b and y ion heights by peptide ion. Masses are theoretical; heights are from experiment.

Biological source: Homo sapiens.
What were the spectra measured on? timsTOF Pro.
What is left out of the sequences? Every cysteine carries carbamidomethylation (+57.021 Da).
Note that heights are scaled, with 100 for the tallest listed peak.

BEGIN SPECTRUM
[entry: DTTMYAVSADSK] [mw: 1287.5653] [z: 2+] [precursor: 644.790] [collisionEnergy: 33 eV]
318.130: I = 54 b3,
349.172: I = 66 y3,
420.209: I = 44 y4,
449.170: I = 35 b4,
507.241: I = 30 y5,
606.309: I = 19 y6,
612.233: I = 78 b5,
677.346: I = 100 y7,
840.410: I = 70 y8,
869.371: I = 36 b8,
971.450: I = 57 y9,
1072.498: I = 20 y10
END SPECTRUM

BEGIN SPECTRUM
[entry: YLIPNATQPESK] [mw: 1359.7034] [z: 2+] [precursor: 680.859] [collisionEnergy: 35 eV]
234.145: I = 10 y2,
277.155: I = 23 b2,
363.187: I = 7 y3,
390.239: I = 12 b3,
460.240: I = 19 y4,
487.292: I = 8 b4,
588.299: I = 20 y5,
672.372: I = 17 b6,
689.346: I = 13 y6,
760.384: I = 5 y7,
773.419: I = 6 b7,
874.427: I = 22 y8,
901.478: I = 4 b8,
971.479: I = 100 y9,
1084.563: I = 5 y10,
1197.647: I = 13 y11
END SPECTRUM

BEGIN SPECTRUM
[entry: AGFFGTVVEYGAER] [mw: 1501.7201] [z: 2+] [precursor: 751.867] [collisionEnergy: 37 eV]
276.134: I = 38 b3,
432.220: I = 37 y4,
480.224: I = 15 b5,
581.272: I = 22 b6,
595.283: I = 69 y5,
680.340: I = 14 b7,
724.326: I = 100 y6,
823.394: I = 82 y7,
922.463: I = 46 y8,
1023.511: I = 20 y9,
1071.515: I = 17 b10,
1080.532: I = 55 y10,
1227.600: I = 15 y11,
1431.690: I = 13 y13
END SPECTRUM

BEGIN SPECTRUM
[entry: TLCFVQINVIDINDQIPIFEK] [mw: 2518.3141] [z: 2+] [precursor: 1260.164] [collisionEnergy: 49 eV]
276.155: I = 50 y2,
375.170: I = 50 b3,
522.238: I = 57 b4,
621.307: I = 64 b5,
633.361: I = 58 y5,
749.365: I = 21 b6,
862.449: I = 88 b7,
976.492: I = 100 b8,
1075.560: I = 45 b9,
1103.573: I = 52 y9,
1188.645: I = 53 b10,
1303.672: I = 45 b11,
1331.684: I = 35 y11,
1444.768: I = 9 y12
END SPECTRUM

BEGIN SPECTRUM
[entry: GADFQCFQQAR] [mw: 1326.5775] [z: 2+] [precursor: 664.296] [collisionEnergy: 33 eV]
244.093: I = 31 b3,
246.156: I = 23 y2,
374.215: I = 19 y3,
391.161: I = 16 b4,
502.273: I = 51 y4,
519.220: I = 13 b5,
649.342: I = 94 y5,
809.372: I = 92 y6,
826.319: I = 11 b7,
937.431: I = 100 y7,
954.377: I = 15 b8,
1084.499: I = 11 y8,
1199.526: I = 28 y9
END SPECTRUM

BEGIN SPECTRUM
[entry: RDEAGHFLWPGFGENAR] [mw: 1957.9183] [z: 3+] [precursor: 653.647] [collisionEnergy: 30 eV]
333.651: I = 39 b6^2,
407.186: I = 37 b7^2,
424.206: I = 28 y8^2,
463.728: I = 50 b8^2,
517.246: I = 10 y9^2,
529.237: I = 34 b5,
546.263: I = 26 y5,
556.767: I = 39 b9^2,
666.295: I = 25 b6,
693.331: I = 22 y6,
750.353: I = 28 y7,
813.364: I = 28 b7,
847.406: I = 100 y8,
926.448: I = 19 b8,
1033.485: I = 11 y9,
1112.527: I = 20 b9,
1146.569: I = 36 y10
END SPECTRUM

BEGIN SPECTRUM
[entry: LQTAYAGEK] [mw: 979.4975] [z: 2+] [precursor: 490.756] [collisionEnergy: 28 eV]
242.150: I = 56 b2,
276.155: I = 52 y2,
333.177: I = 18 y3,
404.214: I = 31 y4,
567.277: I = 87 y5,
638.314: I = 37 y6,
739.362: I = 100 y7,
834.399: I = 24 b8,
867.421: I = 54 y8
END SPECTRUM

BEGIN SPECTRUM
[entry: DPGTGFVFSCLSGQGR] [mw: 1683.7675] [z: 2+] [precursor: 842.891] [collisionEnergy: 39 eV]
371.156: I = 39 b4,
504.252: I = 59 y5,
575.246: I = 100 b6,
617.337: I = 43 y6,
674.314: I = 53 b7,
777.367: I = 38 y7,
821.383: I = 36 b8,
864.399: I = 38 y8,
1011.468: I = 24 y9,
1068.446: I = 30 b10,
1314.626: I = 32 y12,
1472.695: I = 29 y14
END SPECTRUM

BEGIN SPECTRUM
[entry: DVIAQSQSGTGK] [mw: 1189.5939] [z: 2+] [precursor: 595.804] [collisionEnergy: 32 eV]
215.103: I = 14 b2,
305.182: I = 32 y3,
328.187: I = 63 b3,
362.203: I = 17 y4,
399.224: I = 31 b4,
449.235: I = 46 y5,
527.282: I = 17 b5,
577.294: I = 44 y6,
614.314: I = 21 b6,
664.326: I = 75 y7,
742.373: I = 10 b7,
792.385: I = 100 y8,
829.405: I = 2 b8,
863.422: I = 80 y9,
886.427: I = 6 b9,
976.506: I = 69 y10,
987.474: I = 16 b10
END SPECTRUM

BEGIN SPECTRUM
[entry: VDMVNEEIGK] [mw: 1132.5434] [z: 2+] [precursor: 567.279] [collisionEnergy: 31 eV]
215.103: I = 100 b2,
317.218: I = 51 y3,
346.143: I = 64 b3,
559.254: I = 81 b5,
575.304: I = 59 y5,
689.346: I = 67 y6,
788.415: I = 94 y7,
919.455: I = 36 y8,
930.424: I = 54 b8,
1034.482: I = 67 y9
END SPECTRUM

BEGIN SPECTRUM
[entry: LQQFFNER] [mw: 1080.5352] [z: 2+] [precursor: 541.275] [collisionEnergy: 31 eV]
242.150: I = 60 b2,
370.208: I = 88 b3,
418.204: I = 47 y3,
565.273: I = 61 y4,
712.341: I = 77 y5,
840.400: I = 100 y6,
968.458: I = 47 y7
END SPECTRUM

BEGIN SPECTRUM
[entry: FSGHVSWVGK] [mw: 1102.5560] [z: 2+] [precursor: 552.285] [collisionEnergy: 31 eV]
303.203: I = 60 y3,
429.188: I = 100 b4,
489.282: I = 36 y4,
528.257: I = 84 b5,
576.314: I = 19 y5,
615.289: I = 61 b6,
675.382: I = 57 y6,
801.368: I = 37 b7,
812.441: I = 16 y7,
869.463: I = 30 y8,
900.436: I = 56 b8,
956.495: I = 44 y9
END SPECTRUM

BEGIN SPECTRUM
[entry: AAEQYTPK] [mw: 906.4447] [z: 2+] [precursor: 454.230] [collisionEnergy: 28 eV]
244.166: I = 100 y2,
345.213: I = 63 y3,
400.183: I = 67 b4,
508.277: I = 61 y4,
636.335: I = 31 y5,
765.378: I = 96 y6,
836.415: I = 38 y7
END SPECTRUM

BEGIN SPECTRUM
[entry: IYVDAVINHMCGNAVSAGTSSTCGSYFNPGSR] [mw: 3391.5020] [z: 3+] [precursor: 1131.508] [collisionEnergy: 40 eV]
319.172: I = 46 y3,
416.225: I = 56 y4,
530.268: I = 51 y5,
661.356: I = 55 b6,
666.786: I = 75 y12^2,
677.337: I = 100 y6,
710.302: I = 71 y13^2,
744.342: I = 51 b13^2,
760.825: I = 84 y14^2,
779.861: I = 51 b14^2,
824.855: I = 90 y16^2,
829.395: I = 56 b15^2,
840.400: I = 36 y7,
868.371: I = 81 y17^2,
917.905: I = 44 y18^2,
927.432: I = 34 y8,
953.423: I = 31 y19^2,
984.453: I = 96 y9,
1030.980: I = 38 b20^2,
1144.484: I = 54 y10,
1205.035: I = 43 b23^2,
1245.532: I = 51 y11,
1332.564: I = 50 y12,
1358.594: I = 34 b26^2,
1419.596: I = 42 y13,
1489.149: I = 53 b28^2,
1558.685: I = 86 y30^2,
1577.665: I = 63 y15
END SPECTRUM